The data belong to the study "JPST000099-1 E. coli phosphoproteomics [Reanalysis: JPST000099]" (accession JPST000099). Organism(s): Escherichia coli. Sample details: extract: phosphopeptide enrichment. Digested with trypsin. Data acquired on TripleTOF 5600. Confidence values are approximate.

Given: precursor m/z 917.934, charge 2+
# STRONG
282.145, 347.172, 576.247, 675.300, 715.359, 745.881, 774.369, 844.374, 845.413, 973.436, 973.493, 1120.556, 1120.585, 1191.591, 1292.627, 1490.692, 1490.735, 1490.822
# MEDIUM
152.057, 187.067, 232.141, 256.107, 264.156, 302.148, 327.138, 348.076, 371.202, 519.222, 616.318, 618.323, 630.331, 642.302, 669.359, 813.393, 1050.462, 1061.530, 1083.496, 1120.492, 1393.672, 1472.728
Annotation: y2 = 232.14, y3 = 347.17, y5 = 519.22, y6 = 576.25, y7 = 675.30, y8 = 774.37, y9 = 845.41, y11 = 973.49, y12 = 1120.56, y13 = 1191.59, y14 = 1292.63, y15 = 1393.67, y16 = 1490.74, y16^2 = 745.88, y16-H2O = 1472.73, b4-H2O = 327.14, b9-H2O = 844.37
Peptide call: GESAPTTAFGAAVVGGDN[+0.9840]GR (very strong, 98%)
Monoisotopic mass: 1833.8493 Da; Explained intensity: 59%; Bonds covered: 13 of 19; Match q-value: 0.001; Protein: Outer membrane protein assembly factor BamB (bamB, P77774); Protein positions: 196-215; Observed mass: 1833.853 Da; Order not fixed by the main ion series: G1-A4, G10-A11, G16-D17, G19-R20